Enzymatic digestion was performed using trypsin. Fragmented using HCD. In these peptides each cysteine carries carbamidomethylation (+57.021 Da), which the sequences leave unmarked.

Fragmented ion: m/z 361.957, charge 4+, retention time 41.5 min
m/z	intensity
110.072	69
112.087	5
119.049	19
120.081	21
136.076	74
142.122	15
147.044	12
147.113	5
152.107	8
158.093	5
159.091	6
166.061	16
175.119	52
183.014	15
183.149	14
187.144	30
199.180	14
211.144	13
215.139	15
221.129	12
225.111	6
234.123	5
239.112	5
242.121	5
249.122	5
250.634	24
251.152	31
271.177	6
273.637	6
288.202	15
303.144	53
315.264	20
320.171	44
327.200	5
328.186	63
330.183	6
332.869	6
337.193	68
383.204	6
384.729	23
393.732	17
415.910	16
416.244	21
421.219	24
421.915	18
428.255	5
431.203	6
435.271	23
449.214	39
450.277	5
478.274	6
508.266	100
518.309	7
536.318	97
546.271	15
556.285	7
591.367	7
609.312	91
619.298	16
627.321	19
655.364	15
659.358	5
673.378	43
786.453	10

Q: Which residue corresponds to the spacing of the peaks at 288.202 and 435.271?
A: The separation is 147.069, consistent with phenylalanine (F) at residue mass 147.068.

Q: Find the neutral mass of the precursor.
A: Subtract 1.00728 from the m/z and multiply the result by 4: 1443.799 Da.

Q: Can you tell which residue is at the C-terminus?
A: Arginine (R).

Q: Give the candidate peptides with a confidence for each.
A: YREPLIHTFLR
P(correct): 99%

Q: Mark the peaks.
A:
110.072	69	Imm-H
112.087	5	Imm-R-17
119.049	19	unassigned
120.081	21	Imm-F
136.076	74	Imm-Y
142.122	15	unassigned
147.044	12	unassigned
147.113	5	unassigned
152.107	8	unassigned
158.093	5	y1-17
159.091	6	unassigned
166.061	16	unassigned
175.119	52	y1
183.014	15	unassigned
183.149	14	int PL-28
187.144	30	unassigned
199.180	14	unassigned
211.144	13	int PL
215.139	15	unassigned
221.129	12	int TF-28
225.111	6	b3(2+)
234.123	5	unassigned
239.112	5	int HT
242.121	5	unassigned
249.122	5	int TF
250.634	24	unassigned
251.152	31	int IH
271.177	6	y2-17
273.637	6	b4(2+)
288.202	15	y2
303.144	53	b2-17
315.264	20	unassigned
320.171	44	b2
327.200	5	unassigned
328.186	63	y5-18(2+)
330.183	6	b5(2+)
332.869	6	y8(3+)
337.193	68	y5(2+)
383.204	6	int REP
384.729	23	y6-18(2+)
393.732	17	y6(2+)
415.910	16	unassigned
416.244	21	unassigned
421.219	24	a3
421.915	18	unassigned
428.255	5	unassigned
431.203	6	b3-18
435.271	23	y3
449.214	39	b3
450.277	5	y7(2+)
478.274	6	unassigned
508.266	100	unassigned
518.309	7	y4-18
536.318	97	y4
546.271	15	b4
556.285	7	unassigned
591.367	7	unassigned
609.312	91	unassigned
619.298	16	unassigned
627.321	19	unassigned
655.364	15	y5-18
659.358	5	b5
673.378	43	y5
786.453	10	y6

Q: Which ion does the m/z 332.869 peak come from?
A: Peak m/z 332.869 -> y8(3+): the last 8 residues (PLIHTFLR), charge 3+.

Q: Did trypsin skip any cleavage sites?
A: The enzyme failed to cut after R2, giving a count of 1.

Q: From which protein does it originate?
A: Transport and Golgi organization protein 6 homolog (TANGO6, Q9C0B7), residues 954 to 964.

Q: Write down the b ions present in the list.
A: b2, b3, b4 and b5.